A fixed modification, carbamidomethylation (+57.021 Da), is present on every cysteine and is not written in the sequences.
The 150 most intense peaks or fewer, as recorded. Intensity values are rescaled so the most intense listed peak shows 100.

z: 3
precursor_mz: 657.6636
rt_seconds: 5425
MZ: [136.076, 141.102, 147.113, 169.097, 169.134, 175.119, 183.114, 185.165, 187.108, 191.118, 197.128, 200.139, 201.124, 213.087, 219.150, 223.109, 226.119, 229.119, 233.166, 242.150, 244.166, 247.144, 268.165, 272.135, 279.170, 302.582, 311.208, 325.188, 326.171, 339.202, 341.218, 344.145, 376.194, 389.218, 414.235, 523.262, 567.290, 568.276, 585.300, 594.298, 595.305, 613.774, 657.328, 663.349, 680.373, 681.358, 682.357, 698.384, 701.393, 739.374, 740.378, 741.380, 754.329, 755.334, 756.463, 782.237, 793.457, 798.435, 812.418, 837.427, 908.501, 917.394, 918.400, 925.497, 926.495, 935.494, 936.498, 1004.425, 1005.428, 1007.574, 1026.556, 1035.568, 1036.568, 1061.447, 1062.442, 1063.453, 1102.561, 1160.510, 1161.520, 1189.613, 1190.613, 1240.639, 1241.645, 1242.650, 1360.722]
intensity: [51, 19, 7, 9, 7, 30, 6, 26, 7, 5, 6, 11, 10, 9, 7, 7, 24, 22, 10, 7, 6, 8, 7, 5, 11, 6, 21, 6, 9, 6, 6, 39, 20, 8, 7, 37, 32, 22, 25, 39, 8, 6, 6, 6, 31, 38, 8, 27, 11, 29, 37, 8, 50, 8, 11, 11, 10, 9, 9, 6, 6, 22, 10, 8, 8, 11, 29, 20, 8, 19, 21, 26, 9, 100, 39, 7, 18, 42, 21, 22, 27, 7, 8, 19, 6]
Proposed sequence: QTIAGNILVGSYCAFSNR (99%)
Elemental formula: C85H135N25O27S
Precursor error: +0.5 ppm
Intensity explained: 52%
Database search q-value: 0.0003
Neutral mass: 1969.969 Da
Order not fixed by the main ion series: Q1-A4, G5-N6, S16-N17
Peak labels: imm Y at 136.08; y1 at 175.12; b2-NH3 at 213.09; internal IAG at 242.15; y2-NH3 at 272.14; b3-H2O at 325.19; b3-NH3 at 326.17; internal NIL at 341.22; y3 at 376.19; b4 at 414.24; y4 at 523.26; b6-H2O at 567.29; b6-NH3 at 568.28; b6 at 585.30; y5 at 594.30; y5 isotope at 595.31; b7-H2O at 680.37; b7-NH3 at 681.36; b7-NH3 isotope at 682.36; b7 at 698.38; y6 at 754.33; y6 isotope at 755.33; b8-H2O at 793.46; y7 at 917.39; y7 isotope at 918.40; y8 at 1004.43; y8 isotope at 1005.43; y9 at 1061.45; y9 isotope at 1062.44; y9 2nd isotope at 1063.45; y10 at 1160.51; y10 isotope at 1161.52
Likely also present: LDDVPAGIYTLNCLHLR [z=3] - b2 at 229.12; b3 at 344.15; y6 at 812.42; y8 at 1026.56; y9 at 1189.61

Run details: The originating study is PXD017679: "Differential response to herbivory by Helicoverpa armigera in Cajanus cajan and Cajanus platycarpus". Biological source: Cajanus cajan. Sample conditions: material: leaf. Proteins were digested with trypsin. Tandem mass spectra were obtained on Q Exactive HF.